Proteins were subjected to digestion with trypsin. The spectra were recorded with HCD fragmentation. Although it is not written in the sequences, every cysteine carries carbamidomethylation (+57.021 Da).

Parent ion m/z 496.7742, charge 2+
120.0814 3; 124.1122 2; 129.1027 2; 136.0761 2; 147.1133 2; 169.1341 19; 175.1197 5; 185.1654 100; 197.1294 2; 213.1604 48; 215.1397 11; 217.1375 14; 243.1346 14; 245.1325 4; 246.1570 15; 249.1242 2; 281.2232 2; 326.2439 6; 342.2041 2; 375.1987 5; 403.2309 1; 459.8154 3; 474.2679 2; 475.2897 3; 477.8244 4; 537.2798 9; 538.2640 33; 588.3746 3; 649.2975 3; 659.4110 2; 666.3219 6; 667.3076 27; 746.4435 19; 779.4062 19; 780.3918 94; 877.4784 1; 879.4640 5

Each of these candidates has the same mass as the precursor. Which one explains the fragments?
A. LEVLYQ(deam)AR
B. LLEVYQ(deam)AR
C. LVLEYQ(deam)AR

Select C (LVLEYQ(deam)AR).

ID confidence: confident, 99%
Peaks accounted for: 136.0761 = Y immonium, 175.1197 = y1, 185.1654 = a2, 213.1604 = b2, 215.1397 = int(LE-CO), 243.1346 = int(LE), 246.1570 = y2, 326.2439 = b3, 342.2041 = int(VLE), 375.1987 = y3, 538.2640 = y4, 649.2975 = y5-H2O, 667.3076 = y5, 780.3918 = y6, 879.4640 = y7